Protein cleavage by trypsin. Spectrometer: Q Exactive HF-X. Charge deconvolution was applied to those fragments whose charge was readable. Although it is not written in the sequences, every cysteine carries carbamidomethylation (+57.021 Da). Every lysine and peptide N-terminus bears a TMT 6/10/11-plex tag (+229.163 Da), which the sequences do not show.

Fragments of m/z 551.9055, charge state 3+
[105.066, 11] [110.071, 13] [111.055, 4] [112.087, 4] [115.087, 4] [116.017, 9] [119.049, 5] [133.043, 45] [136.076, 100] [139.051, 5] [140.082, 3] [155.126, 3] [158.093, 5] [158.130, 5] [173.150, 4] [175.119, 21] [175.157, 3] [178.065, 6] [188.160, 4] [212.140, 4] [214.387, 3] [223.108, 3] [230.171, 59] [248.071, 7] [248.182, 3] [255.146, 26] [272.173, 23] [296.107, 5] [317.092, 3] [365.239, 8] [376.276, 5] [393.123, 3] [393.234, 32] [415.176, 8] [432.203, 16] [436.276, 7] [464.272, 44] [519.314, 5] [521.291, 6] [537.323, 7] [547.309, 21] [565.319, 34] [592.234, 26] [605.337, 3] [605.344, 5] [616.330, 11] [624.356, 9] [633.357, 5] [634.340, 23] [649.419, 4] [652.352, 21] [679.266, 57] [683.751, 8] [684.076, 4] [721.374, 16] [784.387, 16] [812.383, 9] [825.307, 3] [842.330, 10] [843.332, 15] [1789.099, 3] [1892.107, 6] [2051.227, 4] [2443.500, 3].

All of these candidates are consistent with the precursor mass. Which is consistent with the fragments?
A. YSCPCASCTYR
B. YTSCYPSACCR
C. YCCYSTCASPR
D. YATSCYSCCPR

It's D: YATSCYSCCPR. Number of matched b and y ions: 2 for A, 2 for B, 3 for C and 11 for D.

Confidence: 0.99
Peak assignments:
immonium R-NH3 112.087
immonium C(cam) 133.043
immonium Y 136.076
y1-NH3 158.093
y1 175.119
tag ion 230.171
internal SC 248.071
y2-NH3 255.146
y2 272.173
a1 365.239
b1 393.234
y3-NH3 415.176
y3 432.203
a2 436.276
b2 464.272
a3 537.323
b3-H2O 547.309
b3 565.319
y4 592.234
a4 624.356
b4-H2O 634.340
b4 652.352
y5 679.266
a5 784.387
b5 812.383
y6-NH3 825.307
y6 842.330